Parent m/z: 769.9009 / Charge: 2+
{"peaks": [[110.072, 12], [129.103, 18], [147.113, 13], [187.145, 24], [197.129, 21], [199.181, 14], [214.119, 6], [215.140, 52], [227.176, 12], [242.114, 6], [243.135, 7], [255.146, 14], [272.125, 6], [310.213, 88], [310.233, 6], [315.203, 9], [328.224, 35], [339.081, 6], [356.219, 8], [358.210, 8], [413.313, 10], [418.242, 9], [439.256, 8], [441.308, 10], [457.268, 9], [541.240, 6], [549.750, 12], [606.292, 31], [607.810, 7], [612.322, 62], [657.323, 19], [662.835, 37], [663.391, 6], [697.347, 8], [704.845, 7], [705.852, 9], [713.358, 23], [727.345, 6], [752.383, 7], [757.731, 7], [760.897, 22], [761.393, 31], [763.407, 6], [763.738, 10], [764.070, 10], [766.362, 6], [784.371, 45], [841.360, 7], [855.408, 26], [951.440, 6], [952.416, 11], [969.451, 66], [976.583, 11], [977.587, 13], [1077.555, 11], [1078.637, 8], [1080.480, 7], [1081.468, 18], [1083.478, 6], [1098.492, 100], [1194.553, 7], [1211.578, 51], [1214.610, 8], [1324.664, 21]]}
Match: LTIIENAGDGHRDK 99%
Mods: none
Molecular formula: C64H107N21O23
Explained intensity: 81%
Bond coverage: 11 of 13
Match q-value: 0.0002
Neutral mass: 1537.787 Da
Stretches of unproven order: G10-H11, R12-D13
Peak identities:
110.072	imm(H)
129.103	y1-H2O+
147.113	y1+
187.145	a2+
197.129	b2-H2O+
199.181	int. II-CO
215.140	b2+
227.176	int. II
243.135	int. IE
310.213	b3-H2O+
328.224	b3+
356.219	int. IIE
413.313	a4+
418.242	y3+
441.308	b4+
457.268	int. TIIE
541.240	y10-NH3++
549.750	y10++
606.292	y11++
612.322	y5+
662.835	y12++
704.845	y13-NH3++
713.358	y13++
727.345	y6+
760.897	precursor-H2O++
761.393	precursor-NH3++
766.362	y7-H2O+
784.371	y7+
855.408	y8+
951.440	y9-H2O+
952.416	y9-NH3+
969.451	y9+
1080.480	y10-H2O+
1081.468	y10-NH3+
1098.492	y10+
1194.553	y11-NH3+
1211.578	y11+
1324.664	y12+

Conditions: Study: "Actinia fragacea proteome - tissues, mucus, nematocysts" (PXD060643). Species sampled: Actinia fragacea. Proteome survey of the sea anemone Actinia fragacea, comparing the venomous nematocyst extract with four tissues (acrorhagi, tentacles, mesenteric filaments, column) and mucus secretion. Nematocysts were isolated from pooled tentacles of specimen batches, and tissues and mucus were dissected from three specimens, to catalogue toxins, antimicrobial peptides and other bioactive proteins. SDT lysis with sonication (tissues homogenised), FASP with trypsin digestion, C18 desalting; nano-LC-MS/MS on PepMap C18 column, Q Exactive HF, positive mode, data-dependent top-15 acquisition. Peptides were produced with trypsin as the protease. Instrument used: Q Exactive HF. Fragmentation used: HCD.